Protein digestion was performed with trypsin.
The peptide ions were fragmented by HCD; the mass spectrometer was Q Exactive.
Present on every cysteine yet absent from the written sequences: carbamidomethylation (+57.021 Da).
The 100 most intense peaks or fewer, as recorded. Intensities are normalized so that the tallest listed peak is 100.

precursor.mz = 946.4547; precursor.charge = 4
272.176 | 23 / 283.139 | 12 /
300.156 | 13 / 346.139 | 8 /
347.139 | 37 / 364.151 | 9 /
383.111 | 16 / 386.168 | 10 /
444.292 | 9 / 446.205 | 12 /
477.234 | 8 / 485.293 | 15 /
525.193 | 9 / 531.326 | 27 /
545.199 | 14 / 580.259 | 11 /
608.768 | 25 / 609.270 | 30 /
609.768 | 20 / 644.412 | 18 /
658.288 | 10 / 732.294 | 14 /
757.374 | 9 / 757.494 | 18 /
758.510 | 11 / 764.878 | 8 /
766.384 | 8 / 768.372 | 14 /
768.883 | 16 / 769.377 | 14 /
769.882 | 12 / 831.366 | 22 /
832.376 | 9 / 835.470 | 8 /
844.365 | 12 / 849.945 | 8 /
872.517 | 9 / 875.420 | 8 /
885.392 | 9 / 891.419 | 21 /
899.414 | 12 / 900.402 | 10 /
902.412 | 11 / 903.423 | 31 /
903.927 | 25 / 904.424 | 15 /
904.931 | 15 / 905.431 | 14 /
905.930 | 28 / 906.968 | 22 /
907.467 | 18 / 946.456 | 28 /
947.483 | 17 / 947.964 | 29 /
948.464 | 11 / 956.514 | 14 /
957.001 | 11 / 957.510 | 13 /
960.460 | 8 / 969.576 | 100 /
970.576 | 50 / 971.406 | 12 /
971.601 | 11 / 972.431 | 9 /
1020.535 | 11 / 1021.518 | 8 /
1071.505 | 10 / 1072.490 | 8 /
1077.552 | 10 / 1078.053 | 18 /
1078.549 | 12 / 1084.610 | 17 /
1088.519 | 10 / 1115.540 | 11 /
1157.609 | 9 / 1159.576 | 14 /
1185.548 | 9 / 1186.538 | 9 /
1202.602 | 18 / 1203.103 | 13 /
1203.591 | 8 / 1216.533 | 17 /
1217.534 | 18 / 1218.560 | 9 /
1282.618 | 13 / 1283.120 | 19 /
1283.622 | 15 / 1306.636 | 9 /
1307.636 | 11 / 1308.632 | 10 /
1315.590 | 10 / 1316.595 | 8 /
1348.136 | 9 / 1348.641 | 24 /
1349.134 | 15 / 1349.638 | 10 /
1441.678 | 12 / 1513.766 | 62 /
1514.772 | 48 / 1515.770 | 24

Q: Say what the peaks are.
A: 444.292 (y4); 531.326 (y5); 644.412 (y6); 757.494 (y7); 872.517 (y8); 969.576 (y9); 485.293 (y9(2+)); 1084.610 (y10); 1513.766 (y14); 757.374 (y14(2+)); 849.945 (y16(2+)); 906.968 (y17(2+)); 956.514 (y18(2+)); 1020.535 (y19(2+)); 1077.552 (y20(2+)); 1202.602 (y22(2+)); 1282.618 (y23(2+)); 1348.136 (y24(2+)); 347.139 (b3); 446.205 (b4); 732.294 (b7); 831.366 (b8); 902.412 (b9); 1088.519 (b11); 885.392 (b9-NH3); 386.168 (int(VDGN)); 545.199 (int(PTCAD)); 832.376 (b8 isotope); 907.467 (y17(2+) isotope); 970.576 (y9 isotope); 1078.053 (y20(2+) isotope); 1078.549 (y20(2+) 2nd isotope); 1203.103 (y22(2+) isotope); 1283.120 (y23(2+) isotope); 1283.622 (y23(2+) 2nd isotope); 1348.641 (y24(2+) isotope); 1349.134 (y24(2+) 2nd isotope); 1349.638 (y24(2+) 3rd isotope); 1514.772 (y14 isotope); 1515.770 (y14 2nd isotope)

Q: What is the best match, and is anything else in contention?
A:
- SCVVDGNVASVMCSYNQVNGKPTCADPDLLSGVIR (high)